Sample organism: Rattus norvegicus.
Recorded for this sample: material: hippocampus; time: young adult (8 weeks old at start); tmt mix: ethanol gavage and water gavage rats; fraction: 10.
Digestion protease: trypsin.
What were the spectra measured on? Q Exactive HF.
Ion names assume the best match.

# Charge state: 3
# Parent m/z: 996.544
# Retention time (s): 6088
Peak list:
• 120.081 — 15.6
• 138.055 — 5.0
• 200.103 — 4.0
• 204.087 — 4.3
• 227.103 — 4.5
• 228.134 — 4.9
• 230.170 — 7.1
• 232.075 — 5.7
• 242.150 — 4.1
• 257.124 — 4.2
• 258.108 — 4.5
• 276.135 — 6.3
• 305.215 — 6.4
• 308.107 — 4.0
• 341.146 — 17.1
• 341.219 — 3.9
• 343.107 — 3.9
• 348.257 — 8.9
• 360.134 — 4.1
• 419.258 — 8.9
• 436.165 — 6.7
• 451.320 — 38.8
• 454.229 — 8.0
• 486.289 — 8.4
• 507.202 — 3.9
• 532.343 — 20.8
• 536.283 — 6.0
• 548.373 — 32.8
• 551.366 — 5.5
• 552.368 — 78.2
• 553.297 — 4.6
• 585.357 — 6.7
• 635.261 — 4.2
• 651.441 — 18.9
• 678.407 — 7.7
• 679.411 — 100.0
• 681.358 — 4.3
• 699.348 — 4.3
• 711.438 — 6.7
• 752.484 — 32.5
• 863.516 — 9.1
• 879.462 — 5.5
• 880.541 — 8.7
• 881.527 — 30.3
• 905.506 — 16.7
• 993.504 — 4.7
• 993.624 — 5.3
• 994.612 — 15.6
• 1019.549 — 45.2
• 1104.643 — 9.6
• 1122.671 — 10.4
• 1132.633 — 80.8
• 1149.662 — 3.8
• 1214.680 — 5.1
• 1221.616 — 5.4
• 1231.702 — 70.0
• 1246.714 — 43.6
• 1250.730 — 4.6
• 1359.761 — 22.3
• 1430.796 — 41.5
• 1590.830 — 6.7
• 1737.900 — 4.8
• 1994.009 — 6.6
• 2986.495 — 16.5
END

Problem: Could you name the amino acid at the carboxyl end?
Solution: K, that is, lysine.

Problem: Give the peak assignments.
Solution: y1 +K(+304.21) 451.32, y2 +T 552.37, y3 +V 651.44, y4 +T 752.48, y5 +Q(+0.98) 881.53, y6 +I 994.61, y7 +Q 1122.67, y8 +Q 1250.73, b1 +(+304.21)-N 419.26, b2 +L 532.34, b3 +F 679.41, b5 +PE 905.51, b6 +N 1019.55, b7 +L 1132.63, b8 +V 1231.70, b9 +Q 1359.76, b10 +A 1430.80, b11 +C(+57.02) 1590.83, b12 +F 1737.90, b14 +QQ 1994.01, y5-H2O 863.52, b8-NH3 1214.68, a7 1104.64, int(QA) 200.10, int(PE) 227.10, int(NL) 228.13, int(AC(+57.02)) 232.08, int(QI) 242.15, int(QQ) 257.12, int(FQ) 276.14, int(C(+57.02)F) 308.11, int(PEN) 341.15, int(LVQ) 341.22, int(QAC(+57.02)) 360.13, int(C(+57.02)FQ) 436.17, int(PENL) 454.23, int(QAC(+57.02)F) 507.20, int(PENLV) 553.30, int(PENLVQ) 681.36, imm F 120.08, tag ion 305.22

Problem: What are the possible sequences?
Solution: (+304.21)-NLFPENLVQAC(+57.02)FQQIQ(+0.98)TVTK(+304.21) (probable, 95%)

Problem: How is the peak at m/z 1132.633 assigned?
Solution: The ion b7 accounts for m/z 1132.633: the first 7 residues (NLFPENL), charge 1+.

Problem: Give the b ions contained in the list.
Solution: b1, b2, b3, b5, b6, b7, b8, b9, b10, b11, b12 and b14.

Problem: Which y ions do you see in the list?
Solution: y1, y2, y3, y4, y5, y6, y7 and y8.

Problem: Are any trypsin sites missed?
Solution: No missed cleavages.